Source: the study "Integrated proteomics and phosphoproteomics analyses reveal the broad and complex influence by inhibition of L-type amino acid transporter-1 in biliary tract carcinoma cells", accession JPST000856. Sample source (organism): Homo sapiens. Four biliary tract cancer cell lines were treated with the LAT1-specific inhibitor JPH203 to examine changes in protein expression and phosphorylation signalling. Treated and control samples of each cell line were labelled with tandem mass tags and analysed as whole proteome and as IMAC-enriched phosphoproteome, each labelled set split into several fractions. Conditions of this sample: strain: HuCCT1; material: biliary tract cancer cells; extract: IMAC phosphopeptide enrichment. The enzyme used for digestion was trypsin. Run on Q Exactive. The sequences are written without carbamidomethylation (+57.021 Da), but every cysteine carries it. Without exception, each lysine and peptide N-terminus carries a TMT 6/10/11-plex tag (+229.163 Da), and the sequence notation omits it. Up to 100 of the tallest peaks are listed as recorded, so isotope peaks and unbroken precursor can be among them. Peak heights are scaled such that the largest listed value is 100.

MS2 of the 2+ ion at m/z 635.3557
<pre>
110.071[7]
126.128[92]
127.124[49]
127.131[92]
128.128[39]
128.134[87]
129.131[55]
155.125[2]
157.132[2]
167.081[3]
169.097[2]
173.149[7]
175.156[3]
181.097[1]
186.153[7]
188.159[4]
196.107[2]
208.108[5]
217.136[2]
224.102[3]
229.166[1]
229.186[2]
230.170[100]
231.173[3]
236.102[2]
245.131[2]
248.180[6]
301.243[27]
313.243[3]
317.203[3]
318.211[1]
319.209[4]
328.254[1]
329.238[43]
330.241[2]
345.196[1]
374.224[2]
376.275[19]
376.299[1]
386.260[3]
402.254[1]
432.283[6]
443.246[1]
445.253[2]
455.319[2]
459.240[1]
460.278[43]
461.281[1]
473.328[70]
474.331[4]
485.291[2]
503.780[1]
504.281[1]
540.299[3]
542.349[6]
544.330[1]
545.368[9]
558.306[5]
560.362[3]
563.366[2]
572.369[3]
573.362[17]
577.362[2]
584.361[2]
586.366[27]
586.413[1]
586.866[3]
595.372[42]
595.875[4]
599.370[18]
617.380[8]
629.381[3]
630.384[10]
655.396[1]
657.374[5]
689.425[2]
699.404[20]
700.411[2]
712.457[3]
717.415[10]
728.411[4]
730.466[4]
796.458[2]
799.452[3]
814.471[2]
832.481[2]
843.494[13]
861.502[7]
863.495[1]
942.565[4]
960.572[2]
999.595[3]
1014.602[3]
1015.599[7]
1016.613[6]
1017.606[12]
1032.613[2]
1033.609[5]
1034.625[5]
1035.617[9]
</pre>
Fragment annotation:
mz,ion
376.275,y1
473.328,y2
329.238,b1
460.278,b2
573.362,b3
630.384,b4
455.319,y2-H2O
542.349,y3-H3PO4
599.370,y4-H3PO4
712.457,y5-H3PO4
843.494,y6-H3PO4
699.404,b5-H3PO4
796.458,b6-H3PO4
301.243,a1
432.283,a2
545.368,a3
586.366,prec-H3PO4++
217.136,internal MI-CO
245.131,internal MI
230.170,whole tag
126.128,reporter ion
127.124,reporter ion
127.131,reporter ion
128.128,reporter ion
128.134,reporter ion
129.131,reporter ion
231.173,whole tag iso1
330.241,b1 iso1
461.281,b2 iso1
474.331,y2 iso1
586.866,prec-H3PO4++ iso1
700.411,b5-H3PO4 iso1
Proposed sequence: VMIGS(+79.97)PK, 0.99
Elemental formula: C48[13C]8H99N10[15N]2O16PS
Matched intensity: 77%
Bonds covered: 6 of 6
Species: Homo sapiens
Measured neutral mass: 1268.697 Da